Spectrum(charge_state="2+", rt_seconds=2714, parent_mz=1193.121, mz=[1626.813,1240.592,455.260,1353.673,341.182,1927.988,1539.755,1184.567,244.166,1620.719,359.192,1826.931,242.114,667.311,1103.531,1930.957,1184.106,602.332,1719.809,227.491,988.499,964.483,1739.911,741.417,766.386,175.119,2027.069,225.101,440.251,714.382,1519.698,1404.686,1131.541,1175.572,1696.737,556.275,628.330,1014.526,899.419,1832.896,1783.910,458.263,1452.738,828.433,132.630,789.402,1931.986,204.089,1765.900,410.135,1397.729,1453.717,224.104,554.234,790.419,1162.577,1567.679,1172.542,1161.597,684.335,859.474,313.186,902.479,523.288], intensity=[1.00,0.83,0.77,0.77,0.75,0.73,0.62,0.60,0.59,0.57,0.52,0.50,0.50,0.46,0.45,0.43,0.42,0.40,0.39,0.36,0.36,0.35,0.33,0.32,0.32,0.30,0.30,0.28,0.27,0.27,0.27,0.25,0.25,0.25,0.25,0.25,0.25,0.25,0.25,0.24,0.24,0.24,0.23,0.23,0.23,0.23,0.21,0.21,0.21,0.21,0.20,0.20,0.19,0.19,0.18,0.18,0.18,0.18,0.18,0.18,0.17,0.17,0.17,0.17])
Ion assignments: {"y2": 244.166, "y4": 455.260, "y5": 602.332, "y7": 859.474, "y8": 988.499, "y9": 1103.531, "y10": 1240.592, "y11": 1353.673, "y12": 1452.738, "y13": 1539.755, "y14": 1626.813, "y15": 1739.911, "y16": 1826.931, "y17": 1927.988, "y17++": 964.483, "y18": 2027.069, "b4": 359.192, "b5": 458.263, "b14": 1397.729, "b17": 1783.910, "b18": 1930.957, "b19++": 1014.526, "b3-H2O": 242.114, "b4-H2O": 341.182, "b5-H2O": 440.251, "b7-H2O": 628.330, "b8-H2O": 741.417, "b9-H2O": 828.433, "b17-H2O": 1765.900, "precursor-H2O++": 1184.106}
Best hit: GTTVVTSLSSVLHDEKEFPNPK
Chance of being right: 0.99
PTMs: none; Elemental formula: C105H169N27O36; Theoretical neutral mass: 2384.2224 Da; Share of listed intensity explained: 60%; Bond coverage: 16 of 21; Neutral mass: 2384.227 Da; Order not fixed by the main ion series: G1-V4, K16-E17, P21-K22

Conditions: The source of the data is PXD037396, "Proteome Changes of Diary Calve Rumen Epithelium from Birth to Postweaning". Origin (species): Bos taurus. Conditions of this sample: strain: Holstein; material: rumen epithelium. Peptides were produced with trypsin as the protease. Instrument and fragmentation method: Q Exactive HF, HCD.